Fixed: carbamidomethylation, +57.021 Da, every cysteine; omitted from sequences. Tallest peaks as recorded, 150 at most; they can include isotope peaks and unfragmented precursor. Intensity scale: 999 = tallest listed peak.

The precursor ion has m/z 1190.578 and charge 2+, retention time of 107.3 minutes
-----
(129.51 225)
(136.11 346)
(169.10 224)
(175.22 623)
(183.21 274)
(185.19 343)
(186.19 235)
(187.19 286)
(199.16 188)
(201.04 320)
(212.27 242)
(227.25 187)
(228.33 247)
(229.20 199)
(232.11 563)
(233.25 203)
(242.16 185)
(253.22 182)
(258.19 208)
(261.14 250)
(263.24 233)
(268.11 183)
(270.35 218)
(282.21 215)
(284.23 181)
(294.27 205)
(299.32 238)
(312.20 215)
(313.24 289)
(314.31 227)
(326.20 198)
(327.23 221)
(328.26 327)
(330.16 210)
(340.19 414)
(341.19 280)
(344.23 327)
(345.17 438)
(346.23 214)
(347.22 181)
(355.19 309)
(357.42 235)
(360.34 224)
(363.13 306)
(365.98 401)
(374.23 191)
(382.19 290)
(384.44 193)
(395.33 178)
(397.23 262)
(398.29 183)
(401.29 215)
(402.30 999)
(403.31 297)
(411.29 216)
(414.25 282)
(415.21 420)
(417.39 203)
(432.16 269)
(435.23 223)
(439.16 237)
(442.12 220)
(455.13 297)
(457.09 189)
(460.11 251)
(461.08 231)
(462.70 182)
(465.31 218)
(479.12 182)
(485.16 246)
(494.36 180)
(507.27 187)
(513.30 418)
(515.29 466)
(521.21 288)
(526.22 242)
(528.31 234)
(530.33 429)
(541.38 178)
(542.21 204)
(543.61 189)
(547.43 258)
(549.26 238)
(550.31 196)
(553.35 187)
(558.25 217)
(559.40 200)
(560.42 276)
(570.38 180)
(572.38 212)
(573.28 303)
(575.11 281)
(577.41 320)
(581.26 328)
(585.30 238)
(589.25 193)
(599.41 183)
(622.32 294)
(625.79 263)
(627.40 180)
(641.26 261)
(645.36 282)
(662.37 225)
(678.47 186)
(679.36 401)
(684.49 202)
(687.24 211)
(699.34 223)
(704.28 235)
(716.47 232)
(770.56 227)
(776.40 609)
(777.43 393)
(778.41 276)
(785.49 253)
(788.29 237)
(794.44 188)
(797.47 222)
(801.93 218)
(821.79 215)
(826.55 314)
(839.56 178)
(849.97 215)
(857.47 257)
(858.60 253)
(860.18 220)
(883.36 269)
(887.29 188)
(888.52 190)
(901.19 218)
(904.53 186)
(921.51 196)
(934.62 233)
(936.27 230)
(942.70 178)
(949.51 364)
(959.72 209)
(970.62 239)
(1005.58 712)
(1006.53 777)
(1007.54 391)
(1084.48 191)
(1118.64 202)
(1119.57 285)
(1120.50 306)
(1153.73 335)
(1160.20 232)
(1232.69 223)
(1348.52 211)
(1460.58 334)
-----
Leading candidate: NTM(+15.99)DNGATVLDILGGDN(+0.98)FIGLGR
Confidence: fairly high, 95%
PTMs: oxidation on M3 and deamidation on N17
Calculated monoisotopic mass: 2379.1376 Da
Intensity explained: 20%
Bonds covered: 11 of 22
Neutral mass: 2379.141 Da
Peak identities:
| m/z | ion |
|---|---|
| 175.22 | y1 |
| 199.16 | b2-NH3 |
| 232.11 | y2 |
| 327.23 | y3-H2O |
| 345.17 | y3 or b3-H2O |
| 363.13 | b3 |
| 402.30 | y4 |
| 403.31 | y4 iso1 |
| 460.11 | b4-H2O |
| 515.29 | y5 |
| 560.42 | y11++ |
| 575.11 | b5-NH3 |
| 645.36 | y6-NH3 |
| 662.37 | y6 |
| 777.43 | y7 |
| 949.51 | y9 |
| 1006.53 | y10 |
| 1007.54 | y10 iso1 |
| 1119.57 | y11 |
| 1232.69 | y12 |

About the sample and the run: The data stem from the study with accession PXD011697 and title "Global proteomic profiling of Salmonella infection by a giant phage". The sample derives from Salmonella phage SPN3US. The sample: material: cells; medium: M9CA medium with glucose. Proteins were digested with trypsin. The measurements were made on Orbitrap Fusion Lumos. Fragments were measured at unit resolution, so match them within 0.5 m/z.